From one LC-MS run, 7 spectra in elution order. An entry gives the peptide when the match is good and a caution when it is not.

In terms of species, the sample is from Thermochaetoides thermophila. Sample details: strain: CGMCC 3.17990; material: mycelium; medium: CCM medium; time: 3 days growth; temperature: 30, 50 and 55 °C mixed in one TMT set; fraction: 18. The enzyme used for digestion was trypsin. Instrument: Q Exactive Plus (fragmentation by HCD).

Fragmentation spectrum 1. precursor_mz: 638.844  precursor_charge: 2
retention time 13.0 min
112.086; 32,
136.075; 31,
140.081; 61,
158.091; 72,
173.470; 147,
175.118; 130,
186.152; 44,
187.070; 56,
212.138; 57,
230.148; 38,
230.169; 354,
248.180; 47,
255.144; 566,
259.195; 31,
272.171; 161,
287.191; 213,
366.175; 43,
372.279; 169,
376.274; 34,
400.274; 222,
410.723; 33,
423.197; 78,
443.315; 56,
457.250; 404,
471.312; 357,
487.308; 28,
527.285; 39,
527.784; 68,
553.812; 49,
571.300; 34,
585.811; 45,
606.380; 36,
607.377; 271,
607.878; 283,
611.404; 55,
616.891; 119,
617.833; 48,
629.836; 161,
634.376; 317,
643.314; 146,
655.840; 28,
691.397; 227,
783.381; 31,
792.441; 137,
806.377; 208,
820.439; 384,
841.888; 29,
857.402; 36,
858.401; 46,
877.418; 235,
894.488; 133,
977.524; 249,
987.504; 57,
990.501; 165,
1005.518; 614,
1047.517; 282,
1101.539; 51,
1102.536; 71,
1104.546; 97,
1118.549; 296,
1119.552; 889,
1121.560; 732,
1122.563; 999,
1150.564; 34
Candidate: [TMT6plex]-GLAYGEGQPR (99%)
Stretches of unproven order: G7-Q8
Fragment annotation: {"y1 +R": 175.118, "y2 +P": 272.171, "y4 +GQ": 457.250, "y6 +GE": 643.314, "y7 +Y": 806.377, "y8 +A": 877.418, "y9 +L": 990.501, "b1 +[TMT6plex]-G": 287.191, "b2 +L": 400.274, "b3 +A": 471.312, "b4 +Y": 634.376, "b5 +G": 691.397, "b6 +E": 820.439, "b8 +GQ": 1005.518, "y1-NH3": 158.091, "y2-NH3": 255.144, "b8-H2O": 987.504, "a1": 259.195, "a2": 372.279, "a3": 443.315, "a4": 606.380, "a6": 792.441, "a8": 977.524, "p-H2O++": 629.836, "int. GE": 187.070, "Imm-R-NH3": 112.086, "Imm-Y": 136.075, "intact tag": 230.169}

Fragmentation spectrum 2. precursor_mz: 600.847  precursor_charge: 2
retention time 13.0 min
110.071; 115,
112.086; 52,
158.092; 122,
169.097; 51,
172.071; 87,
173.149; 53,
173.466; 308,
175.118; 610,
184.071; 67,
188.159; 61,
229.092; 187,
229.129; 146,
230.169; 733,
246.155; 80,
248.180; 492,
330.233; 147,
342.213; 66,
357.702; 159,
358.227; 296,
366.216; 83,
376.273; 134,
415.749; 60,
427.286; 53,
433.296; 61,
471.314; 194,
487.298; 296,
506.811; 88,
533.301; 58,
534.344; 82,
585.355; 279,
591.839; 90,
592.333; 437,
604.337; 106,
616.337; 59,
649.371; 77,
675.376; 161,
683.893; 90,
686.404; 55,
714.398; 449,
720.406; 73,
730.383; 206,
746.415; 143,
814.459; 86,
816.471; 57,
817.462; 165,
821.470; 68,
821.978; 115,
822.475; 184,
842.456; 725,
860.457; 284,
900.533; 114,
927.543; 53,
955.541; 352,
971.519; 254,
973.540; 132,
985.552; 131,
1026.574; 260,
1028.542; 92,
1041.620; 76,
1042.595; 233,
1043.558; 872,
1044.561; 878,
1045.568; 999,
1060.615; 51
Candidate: [TMT6plex]-QLNEQLAR (99%)
Stretches of unproven order: none
Fragment annotation: {"y1 +R": 175.118, "y2 +A": 246.155, "y4 +QL": 487.298, "y5 +E": 616.337, "y6 +N": 730.383, "b1 +[TMT6plex]-Q": 358.227, "b2 +L": 471.314, "b3 +N": 585.355, "b4 +E": 714.398, "b5 +Q": 842.456, "b6 +L": 955.541, "b7 +A": 1026.574, "y1-NH3": 158.092, "y2-NH3": 229.129, "y3-NH3": 342.213, "a1": 330.233, "a4": 686.404, "a5": 814.459, "a6": 927.543, "p-H2O++": 591.839, "p-NH3++": 592.333, "Imm-R-NH3": 112.086, "intact tag": 230.169}

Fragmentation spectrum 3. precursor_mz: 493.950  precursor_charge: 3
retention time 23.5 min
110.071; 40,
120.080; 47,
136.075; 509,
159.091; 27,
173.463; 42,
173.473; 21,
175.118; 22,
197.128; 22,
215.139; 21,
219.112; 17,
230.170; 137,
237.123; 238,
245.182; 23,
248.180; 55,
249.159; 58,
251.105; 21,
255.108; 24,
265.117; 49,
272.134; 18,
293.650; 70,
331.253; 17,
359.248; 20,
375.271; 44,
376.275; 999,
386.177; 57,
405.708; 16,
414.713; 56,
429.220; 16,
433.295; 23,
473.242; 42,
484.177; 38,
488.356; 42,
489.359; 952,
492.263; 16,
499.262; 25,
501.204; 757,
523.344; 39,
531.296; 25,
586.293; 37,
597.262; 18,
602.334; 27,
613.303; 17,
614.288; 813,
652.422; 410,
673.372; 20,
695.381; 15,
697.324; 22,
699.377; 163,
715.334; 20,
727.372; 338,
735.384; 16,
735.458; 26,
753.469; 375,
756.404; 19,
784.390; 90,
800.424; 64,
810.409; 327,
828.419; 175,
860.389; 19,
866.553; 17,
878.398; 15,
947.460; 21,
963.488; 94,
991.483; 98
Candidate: [TMT6plex]-FQADHYLK[TMT6plex] (80%)
Fragment annotation: {"y1 +K[TMT6plex]": 376.275, "y2 +L": 489.359, "y2++": 245.182, "y3 +Y": 652.422, "b5": 828.419, "b5++": 414.713, "b6 +Y": 991.483, "y1-NH3": 359.248, "b5-H2O": 810.409, "b5-H2O++": 405.708, "a5": 800.424, "a6": 963.488, "Imm-H": 110.071, "Imm-F": 120.080, "Imm-Y": 136.075, "intact tag": 230.170}

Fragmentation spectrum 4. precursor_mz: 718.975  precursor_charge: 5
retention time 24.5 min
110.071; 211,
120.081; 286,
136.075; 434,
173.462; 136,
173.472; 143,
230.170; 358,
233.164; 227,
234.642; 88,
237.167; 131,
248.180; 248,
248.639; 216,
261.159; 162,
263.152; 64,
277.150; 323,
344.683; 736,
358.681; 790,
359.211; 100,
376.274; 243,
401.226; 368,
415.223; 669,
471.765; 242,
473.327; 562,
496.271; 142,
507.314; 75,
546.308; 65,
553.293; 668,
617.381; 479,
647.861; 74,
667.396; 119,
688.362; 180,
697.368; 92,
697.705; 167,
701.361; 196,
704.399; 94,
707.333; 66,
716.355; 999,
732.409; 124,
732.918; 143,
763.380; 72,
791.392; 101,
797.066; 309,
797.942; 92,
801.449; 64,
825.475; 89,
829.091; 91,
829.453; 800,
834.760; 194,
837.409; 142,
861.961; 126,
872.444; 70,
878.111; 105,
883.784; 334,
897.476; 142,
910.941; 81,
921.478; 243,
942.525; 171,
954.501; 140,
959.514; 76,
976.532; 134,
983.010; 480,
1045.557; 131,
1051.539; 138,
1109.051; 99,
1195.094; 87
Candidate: [TMT6plex]-EHGYILFITADHGNAEEMK[TMT6plex]FPDGSPK[TMT6plex] (99%)
Stretches of unproven order: G23-S24
Fragment annotation: {"y1 +K[TMT6plex]": 376.274, "y2 +P": 473.327, "y2++": 237.167, "y4 +GS": 617.381, "y5 +D": 732.409, "y7 +FP": 976.532, "y8++ +K[TMT6plex]": 667.396, "y9++ +M": 732.918, "y11++ +EE": 861.961, "y12++ +A": 897.476, "y13++ +N": 954.501, "y14++ +G": 983.010, "y15++ +H": 1051.539, "y15+++": 701.361, "y16++ +D": 1109.051, "y17+++ +A": 763.380, "y18++ +T": 1195.094, "y18+++": 797.066, "y19+++ +I": 834.760, "y20+++ +F": 883.784, "b1 +[TMT6plex]-E": 359.211, "b2 +H": 496.271, "b2++": 248.639, "b3 +G": 553.293, "b3++": 277.150, "b4 +Y": 716.355, "b4++": 358.681, "b5++ +I": 415.223, "b6 +L": 942.525, "b6++": 471.765, "b19+++": 872.444, "b20+++ +F": 921.478, "a4": 688.362, "int. LF-CO": 233.164, "int. LF": 261.159, "Imm-H": 110.071, "Imm-F": 120.081, "Imm-Y": 136.075, "intact tag": 230.170}

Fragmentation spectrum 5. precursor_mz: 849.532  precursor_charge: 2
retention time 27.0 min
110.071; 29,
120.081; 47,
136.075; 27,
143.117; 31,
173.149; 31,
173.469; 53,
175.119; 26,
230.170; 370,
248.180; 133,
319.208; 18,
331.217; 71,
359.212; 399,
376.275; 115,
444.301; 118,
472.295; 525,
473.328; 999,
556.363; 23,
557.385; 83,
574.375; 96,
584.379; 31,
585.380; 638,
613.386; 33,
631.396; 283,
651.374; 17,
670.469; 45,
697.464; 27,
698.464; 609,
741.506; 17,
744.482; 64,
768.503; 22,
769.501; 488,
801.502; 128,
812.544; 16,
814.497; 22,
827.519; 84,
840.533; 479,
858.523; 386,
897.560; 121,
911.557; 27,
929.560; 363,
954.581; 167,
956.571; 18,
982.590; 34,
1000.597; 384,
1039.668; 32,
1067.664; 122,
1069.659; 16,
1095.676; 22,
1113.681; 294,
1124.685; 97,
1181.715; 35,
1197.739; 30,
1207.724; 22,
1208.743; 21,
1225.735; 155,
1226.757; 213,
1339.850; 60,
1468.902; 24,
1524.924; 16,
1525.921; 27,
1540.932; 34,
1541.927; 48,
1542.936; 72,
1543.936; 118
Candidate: [TMT6plex]-EIILAAGGLGTPK[TMT6plex] (99%)
Stretches of unproven order: none
Fragment annotation: {"y1 +K[TMT6plex]": 376.275, "y2 +P": 473.328, "y3 +T": 574.375, "y4 +G": 631.396, "y5 +L": 744.482, "y6 +G": 801.502, "y7 +G": 858.523, "y8 +A": 929.560, "y9 +A": 1000.597, "y10 +L": 1113.681, "y11 +I": 1226.757, "y12 +I": 1339.850, "b1 +[TMT6plex]-E": 359.212, "b2 +I": 472.295, "b3 +I": 585.380, "b4 +L": 698.464, "b5 +A": 769.501, "b6 +A": 840.533, "b7 +G": 897.560, "b8 +G": 954.581, "b9 +L": 1067.664, "b10 +G": 1124.685, "b11 +T": 1225.735, "y3-H2O": 556.363, "y4-H2O": 613.386, "y8-H2O": 911.557, "y9-H2O": 982.590, "y10-H2O": 1095.676, "b11-H2O": 1207.724, "a1": 331.217, "a2": 444.301, "a3": 557.385, "a4": 670.469, "a5": 741.506, "a6": 812.544, "a9": 1039.668, "a11": 1197.739, "intact tag": 230.170}

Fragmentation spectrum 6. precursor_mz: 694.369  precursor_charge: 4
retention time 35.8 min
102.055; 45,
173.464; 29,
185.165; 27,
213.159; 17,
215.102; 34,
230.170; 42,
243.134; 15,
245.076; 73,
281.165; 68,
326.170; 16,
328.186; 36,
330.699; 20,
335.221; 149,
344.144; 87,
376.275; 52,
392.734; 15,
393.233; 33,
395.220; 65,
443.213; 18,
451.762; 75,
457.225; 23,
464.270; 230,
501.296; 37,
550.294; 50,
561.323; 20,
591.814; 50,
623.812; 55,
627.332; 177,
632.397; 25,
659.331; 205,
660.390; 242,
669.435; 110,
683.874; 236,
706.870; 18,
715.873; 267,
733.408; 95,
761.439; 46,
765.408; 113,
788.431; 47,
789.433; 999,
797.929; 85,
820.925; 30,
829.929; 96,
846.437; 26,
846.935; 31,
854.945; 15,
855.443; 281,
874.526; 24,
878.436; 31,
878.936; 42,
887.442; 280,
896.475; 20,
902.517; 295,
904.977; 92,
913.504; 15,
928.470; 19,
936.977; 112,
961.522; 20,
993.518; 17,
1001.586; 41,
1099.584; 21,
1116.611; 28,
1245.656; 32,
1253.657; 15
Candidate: [TMT6plex]-YAPVEIVDEVIAM[Oxidation]WEDHRK[TMT6plex] (99%)
Stretches of unproven order: H17-R18
Fragment annotation: {"y1 +K[TMT6plex]": 376.275, "y3 +HR": 669.435, "y3++": 335.221, "y4++ +D": 392.734, "y5 +E": 913.504, "y6 +W": 1099.584, "y6++": 550.294, "y7++ +M[Oxidation]": 623.812, "y8++ +A": 659.331, "y9++ +I": 715.873, "y10++ +V": 765.408, "y11++ +E": 829.929, "y12++ +D": 887.442, "y13++ +V": 936.977, "y14++ +I": 993.518, "b1 +[TMT6plex]-Y": 393.233, "b2 +A": 464.270, "b3 +P": 561.323, "b4 +V": 660.390, "b5 +E": 789.433, "b6 +I": 902.517, "b7 +V": 1001.586, "b8 +D": 1116.611, "b9 +E": 1245.656, "y5-NH3": 896.475, "y7-CH4SO++": 591.814, "y8-CH4SO": 1253.657, "y8-CH4SO++": 627.332, "y9-CH4SO++": 683.874, "y9-H2O++": 706.870, "y10-CH4SO++": 733.408, "y11-CH4SO++": 797.929, "y11-H2O++": 820.925, "y12-CH4SO++": 855.443, "y12-H2O++": 878.436, "y12-NH3++": 878.936, "y13-CH4SO++": 904.977, "y13-NH3++": 928.470, "y14-CH4SO++": 961.522, "a4": 632.397, "a5": 761.439, "a6": 874.526, "int. IV-CO": 185.165, "int. IV": 213.159, "int. VD": 215.102, "int. EI": 243.134, "int. DE": 245.076, "int. PVE": 326.170, "int. IVD": 328.186, "int. VDE": 344.144, "int. VDEV": 443.213, "int. EIVD": 457.225, "Imm-E": 102.055, "intact tag": 230.170}

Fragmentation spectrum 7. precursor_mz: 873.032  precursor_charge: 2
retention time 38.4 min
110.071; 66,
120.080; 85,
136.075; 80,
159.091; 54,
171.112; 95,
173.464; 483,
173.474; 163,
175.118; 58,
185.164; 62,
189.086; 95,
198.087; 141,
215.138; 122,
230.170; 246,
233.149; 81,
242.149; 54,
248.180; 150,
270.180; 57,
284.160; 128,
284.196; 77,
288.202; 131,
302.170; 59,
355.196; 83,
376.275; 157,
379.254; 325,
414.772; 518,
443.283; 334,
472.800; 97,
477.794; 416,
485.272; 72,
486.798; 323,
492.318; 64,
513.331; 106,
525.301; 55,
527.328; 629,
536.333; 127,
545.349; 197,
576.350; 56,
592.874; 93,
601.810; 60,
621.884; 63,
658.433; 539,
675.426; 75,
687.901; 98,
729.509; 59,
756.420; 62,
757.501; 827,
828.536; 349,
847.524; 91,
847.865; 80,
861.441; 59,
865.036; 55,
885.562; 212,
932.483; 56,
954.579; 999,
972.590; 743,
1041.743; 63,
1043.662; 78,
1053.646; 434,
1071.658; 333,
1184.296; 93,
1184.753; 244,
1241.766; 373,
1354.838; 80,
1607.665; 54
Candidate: [TMT6plex]-TTLLVAGSVIGLASTL (99%)
Stretches of unproven order: T1-L3, A13-S14, T15-L16
Fragment annotation: {"y2 +TL": 233.149, "b3 +[TMT6plex]-TTL": 545.349, "b4 +L": 658.433, "b5 +V": 757.501, "b6 +A": 828.536, "b7 +G": 885.562, "b8 +S": 972.590, "b9 +V": 1071.658, "b10 +I": 1184.753, "b11 +G": 1241.766, "b12 +L": 1354.838, "y2-H2O": 215.138, "y3-H2O": 302.170, "b8-H2O": 954.579, "b9-H2O": 1053.646, "a5": 729.509, "a9": 1043.662, "int. VA": 171.112, "int. ST": 189.086, "int. GLA": 242.149, "int. VIG": 270.180, "int. LVA": 284.196, "intact tag": 230.170}